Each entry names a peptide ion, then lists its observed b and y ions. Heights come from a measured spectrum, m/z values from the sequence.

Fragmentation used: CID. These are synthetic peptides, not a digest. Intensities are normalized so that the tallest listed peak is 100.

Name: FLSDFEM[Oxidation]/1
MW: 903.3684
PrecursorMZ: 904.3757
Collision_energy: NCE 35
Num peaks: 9
295.096 15 y2
348.192 3 b3
442.164 35 y3
463.219 16 b4
557.191 15 y4
610.287 44 b5
644.223 67 y5
739.330 100 b6
757.307 5 y6

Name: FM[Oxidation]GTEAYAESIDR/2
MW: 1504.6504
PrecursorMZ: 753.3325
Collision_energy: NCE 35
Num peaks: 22
290.146 6 y2
295.111 11 b2
352.133 4 b3
403.230 7 y3
453.180 8 b4
490.262 42 y4
582.223 14 b5
619.305 31 y5
653.260 11 b6
679.798 11 y12(2+)
690.342 75 y6
816.323 12 b7
853.405 73 y7
887.360 10 b8
924.442 60 y8
1016.403 16 b9
1053.485 33 y9
1103.435 7 b10
1154.532 9 y10
1211.554 100 y11
1216.519 3 b11
1331.546 7 b12

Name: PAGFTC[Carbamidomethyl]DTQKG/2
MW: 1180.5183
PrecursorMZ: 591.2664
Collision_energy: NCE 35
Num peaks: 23
169.097 4 b2
204.134 12 y2
226.119 17 b3
332.193 6 y3
354.653 2 y6(2+)
373.187 16 b4
405.177 2 y7(2+)
433.241 34 y4
474.235 20 b5
478.711 5 y8(2+)
507.221 2 y9(2+)
542.740 8 y10(2+)
548.267 18 y5
553.750 24 b10(2+)
634.265 10 b6
708.298 27 y6
749.292 52 b7
809.346 69 y7
850.340 10 b8
956.414 16 y8
978.399 46 b9
1013.436 100 y9
1084.473 24 y10

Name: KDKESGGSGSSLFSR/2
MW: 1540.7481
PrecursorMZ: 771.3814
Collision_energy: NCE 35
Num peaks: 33
244.129 5 b2
262.151 2 y2
372.224 6 b3
409.219 7 y3
423.701 1 b9(2+)
501.267 6 b4
510.733 5 b11(2+)
521.252 7 y11(2+)
522.303 6 y4
588.299 5 b5
609.336 6 y5
640.810 14 b13(2+)
645.320 75 b6
649.820 86 y13(2+)
684.326 3 b14(2+)
696.367 7 y6
702.342 4 b7
707.334 100 y14(2+)
753.389 73 y7
789.374 4 b8
840.421 12 y8
846.395 3 b9
897.442 80 y9
933.427 3 b10
954.464 39 y10
1020.459 2 b11
1041.496 90 y11
1133.543 6 b12
1170.539 42 y12
1280.612 5 b13
1298.634 9 y13
1367.644 10 b14
1413.661 13 y14

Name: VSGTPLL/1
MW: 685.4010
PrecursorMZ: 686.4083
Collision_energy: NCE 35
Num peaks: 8
245.186 3 y2
342.239 100 y3
345.177 3 b4
442.230 6 b5
443.286 7 y4
500.308 4 y5
555.314 27 b6
587.340 3 y6

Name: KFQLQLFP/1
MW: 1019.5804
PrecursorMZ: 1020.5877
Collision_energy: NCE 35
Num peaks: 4
517.313 2 b4
645.372 3 b5
758.456 16 b6
905.524 100 b7

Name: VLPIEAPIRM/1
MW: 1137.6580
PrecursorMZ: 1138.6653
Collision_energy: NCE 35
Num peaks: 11
516.296 8 y4
552.339 2 b5
587.333 100 y5
623.376 6 b6
716.376 4 y6
720.429 2 b7
829.460 1 y7
833.513 3 b8
926.513 18 y8
989.614 39 b9
1039.597 2 y9

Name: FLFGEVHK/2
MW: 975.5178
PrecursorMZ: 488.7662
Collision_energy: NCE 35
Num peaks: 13
261.160 27 b2
284.172 1 y2
358.690 15 y6(2+)
383.240 2 y3
408.228 5 b3
415.713 7 b7(2+)
512.283 3 y4
569.304 22 y5
594.292 1 b5
693.361 1 b6
716.373 100 y6
829.457 3 y7
830.420 7 b7

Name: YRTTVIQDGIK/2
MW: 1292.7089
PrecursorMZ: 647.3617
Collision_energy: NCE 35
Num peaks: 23
260.197 4 y2
317.218 51 y3
320.172 6 b2
386.732 1 y7(2+)
421.219 1 b3
432.245 12 y4
489.256 1 b8(2+)
517.767 4 b9(2+)
522.267 2 b4
560.304 10 y5
565.830 3 y10(2+)
574.309 3 b10(2+)
621.336 18 b5
673.388 13 y6
734.420 26 b6
772.456 3 y7
862.478 18 b7
873.504 4 y8
974.552 15 y9
977.505 100 b8
1034.526 30 b9
1130.653 2 y10
1147.611 40 b10

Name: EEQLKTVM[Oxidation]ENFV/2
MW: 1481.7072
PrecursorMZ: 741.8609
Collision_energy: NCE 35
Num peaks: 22
265.155 5 y2
379.198 3 y3
387.151 4 b3
500.235 8 b4
508.240 5 y4
552.766 1 b9(2+)
609.787 39 b10(2+)
612.818 5 y10(2+)
628.330 9 b5
655.276 10 y5
677.340 1 y11(2+)
683.321 100 b11(2+)
729.378 2 b6
754.344 1 y6
828.446 10 b7
855.392 12 y7
975.482 11 b8
983.487 10 y8
1096.571 4 y9
1104.524 7 b9
1218.567 12 b10
1224.629 1 y10

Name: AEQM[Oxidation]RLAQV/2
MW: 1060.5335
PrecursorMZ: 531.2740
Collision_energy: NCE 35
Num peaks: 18
201.087 3 b2
246.145 11 y2
317.182 6 y3
329.146 2 b3
373.187 2 b6(2+)
408.705 9 b7(2+)
430.266 3 y4
431.234 16 y7(2+)
472.735 100 b8(2+)
476.181 3 b4
495.755 2 y8(2+)
586.367 4 y5
632.282 4 b5
733.403 4 y6
745.366 16 b6
816.403 42 b7
861.461 4 y7
944.462 2 b8

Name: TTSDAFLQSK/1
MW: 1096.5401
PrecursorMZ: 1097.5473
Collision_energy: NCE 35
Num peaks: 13
362.203 15 y3
405.162 3 b4
475.287 45 y4
476.199 6 b5
622.356 32 y5
623.267 13 b6
693.393 100 y6
736.351 23 b7
808.420 18 y7
864.410 13 b8
895.452 36 y8
951.442 13 b9
996.500 4 y9

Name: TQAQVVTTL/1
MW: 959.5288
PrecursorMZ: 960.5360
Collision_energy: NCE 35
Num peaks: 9
301.151 2 b3
429.209 9 b4
528.278 35 b5
532.334 3 y5
627.346 72 b6
660.393 5 y6
728.394 42 b7
731.430 8 y7
829.441 100 b8